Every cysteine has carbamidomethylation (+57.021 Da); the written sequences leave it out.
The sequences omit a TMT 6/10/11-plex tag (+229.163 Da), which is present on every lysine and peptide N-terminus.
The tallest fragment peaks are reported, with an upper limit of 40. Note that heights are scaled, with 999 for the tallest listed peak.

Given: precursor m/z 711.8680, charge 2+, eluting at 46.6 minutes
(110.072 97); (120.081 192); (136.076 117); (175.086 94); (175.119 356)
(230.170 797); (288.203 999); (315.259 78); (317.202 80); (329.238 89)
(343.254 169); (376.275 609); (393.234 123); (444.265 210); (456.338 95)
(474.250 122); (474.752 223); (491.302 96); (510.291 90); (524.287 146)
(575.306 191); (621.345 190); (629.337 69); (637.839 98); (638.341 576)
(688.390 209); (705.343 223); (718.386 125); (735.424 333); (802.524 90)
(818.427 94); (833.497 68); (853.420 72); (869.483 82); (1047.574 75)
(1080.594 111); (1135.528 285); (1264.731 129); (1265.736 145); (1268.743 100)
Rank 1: SICDLW(ox)DLR
Reliability: likely
Interpreted peaks:
(110.072 97) "none"; (120.081 192) "none"; (136.076 117) "none"; (175.086 94) "none"; (175.119 356) "y(1)"
(230.170 797) "tag ion"; (288.203 999) "y(2)"; (315.259 78) "none"; (317.202 80) "b(1)"; (329.238 89) "none"
(343.254 169) "none"; (376.275 609) "none"; (393.234 123) "none"; (444.265 210) "none"; (456.338 95) "none"
(474.250 122) "none"; (474.752 223) "none"; (491.302 96) "none"; (510.291 90) "none"; (524.287 146) "none"
(575.306 191) "none"; (621.345 190) "none"; (629.337 69) "none"; (637.839 98) "none"; (638.341 576) "none"
(688.390 209) "none"; (705.343 223) "b(4)"; (718.386 125) "y(5)"; (735.424 333) "none"; (802.524 90) "none"
(818.427 94) "b(5)"; (833.497 68) "none"; (853.420 72) "none"; (869.483 82) "none"; (1047.574 75) "none"
(1080.594 111) "none"; (1135.528 285) "b(7)"; (1264.731 129) "none"; (1265.736 145) "none"; (1268.743 100) "none"

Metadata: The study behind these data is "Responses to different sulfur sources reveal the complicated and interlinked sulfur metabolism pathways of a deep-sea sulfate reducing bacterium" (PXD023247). The biological material was derived from Oceanidesulfovibrio marinus. Recorded for this sample: run type: fraction series; strain: CS1; material: cells. Protein digestion was performed with trypsin. Fragmentation by HCD; spectra measured on Q Exactive Plus.